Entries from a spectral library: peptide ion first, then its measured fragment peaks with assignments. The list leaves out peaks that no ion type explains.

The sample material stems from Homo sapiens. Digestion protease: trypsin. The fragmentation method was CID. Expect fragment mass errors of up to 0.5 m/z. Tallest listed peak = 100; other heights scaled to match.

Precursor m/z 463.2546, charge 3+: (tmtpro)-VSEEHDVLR
175.2;12 [y1]
288.3;13 [y2]
320.2;64 [y5²⁺]
376.3;21 [a1]
384.7;25 [y6²⁺]
387.3;39 [y3]
388.3;9 [y3 13C]
404.4;26 [b1]
443.8;38 [b5²⁺]
457.3;42 [p-H2O³⁺]
491.3;12 [b2]
501.3;43 [b6²⁺]
502.3;100 [y4]
503.3;20 [y4 13C]
550.8;20 [b7²⁺]
620.4;75 [b3]
621.4;17 [b3 13C]
639.4;34 [y5]
640.3;9 [y5 13C]
749.4;58 [b4]
750.4;14 [b4 13C]
984.5;13 [y8]
Certainty: 99%